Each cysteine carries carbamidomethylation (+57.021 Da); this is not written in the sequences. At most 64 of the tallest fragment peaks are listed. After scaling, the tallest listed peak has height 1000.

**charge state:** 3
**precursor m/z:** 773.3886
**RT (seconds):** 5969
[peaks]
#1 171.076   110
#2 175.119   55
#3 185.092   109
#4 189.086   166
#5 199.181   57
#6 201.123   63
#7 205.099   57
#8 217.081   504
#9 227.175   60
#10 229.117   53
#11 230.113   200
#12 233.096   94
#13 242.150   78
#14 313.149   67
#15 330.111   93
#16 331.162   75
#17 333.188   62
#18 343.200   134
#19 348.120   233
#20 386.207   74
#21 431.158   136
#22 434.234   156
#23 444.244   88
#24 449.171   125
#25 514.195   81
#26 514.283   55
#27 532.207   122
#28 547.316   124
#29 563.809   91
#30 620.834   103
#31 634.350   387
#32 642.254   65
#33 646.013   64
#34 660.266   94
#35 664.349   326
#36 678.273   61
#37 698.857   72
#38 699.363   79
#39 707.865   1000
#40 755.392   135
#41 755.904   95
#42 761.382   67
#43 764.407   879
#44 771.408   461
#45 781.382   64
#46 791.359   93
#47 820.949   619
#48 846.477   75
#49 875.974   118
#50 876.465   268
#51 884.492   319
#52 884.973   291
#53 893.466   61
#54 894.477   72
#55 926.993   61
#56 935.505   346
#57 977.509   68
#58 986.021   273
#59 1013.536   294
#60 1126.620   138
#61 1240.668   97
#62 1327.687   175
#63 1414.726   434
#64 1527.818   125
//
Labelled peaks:
- 175.119: y(1)
- 189.086: a(2)
- 199.181: int(LI-28)
- 201.123: int(IS)
- 205.099: int(MT-28)
- 217.081: b(2)
- 227.175: int(LI)
- 230.113: int(TQ)
- 233.096: int(MT)
- 242.150: int(QL)
- 313.149: int(TTQ-18)
- 330.111: b(3)-18
- 331.162: int(TTQ)
- 333.188: y(3)
- 348.120: b(3)
- 386.207: y(7)^2
- 431.158: b(4)-18
- 434.234: y(4)
- 444.244: int(TTQL)
- 449.171: b(4)
- 532.207: b(5)-18
- 547.316: y(5)
- 563.809: y(10)^2
- 620.834: y(11)^2
- 634.350: y(6)
- 660.266: b(6)-18
- 664.349: y(12)^2
- 678.273: b(6)
- 698.857: y(13)-18^2
- 699.363: y(13)-18^2 iso1
- 707.865: y(13)^2
- 764.407: y(14)^2
- 771.408: y(7)
- 791.359: b(7)
- 820.949: y(15)^2
- 875.974: y(16)-18^2
- 876.465: y(16)-17^2
- 884.492: y(8)
- 884.973: y(16)^2
- 926.993: y(17)-17^2
- 935.505: y(17)^2
- 977.509: y(18)-17^2
- 986.021: y(18)^2
- 1013.536: y(9)
- 1126.620: y(10)
- 1240.668: y(11)
- 1327.687: y(12)
- 1414.726: y(13)
- 1527.818: y(14)
Hits:
1. TDMTTQLISSNLELHSLTTGR: confident
Molecular formula: C96H164N28O36S
Theoretical neutral mass: 2317.1584 Da
Share of listed intensity explained: 89%
Backbone bonds with an ion: 18 of 20
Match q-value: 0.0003
Source protein: Proteasome subunit beta (Psmb7, G3I9D3)
Location: 95-115
Neutral mass: 2317.144 Da
Order taken from the database: T1-D2, T19-G20

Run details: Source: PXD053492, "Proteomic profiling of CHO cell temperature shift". Species of origin: Cricetulus griseus. Conditions of this sample: strain: CHO-K1 (monoclonal antibody producing); material: cells; medium: SFM-II; treatment: temperature shift to 31 °C. Cleaved with trypsin. Acquisition details: instrument Orbitrap Eclipse, fragmentation HCD.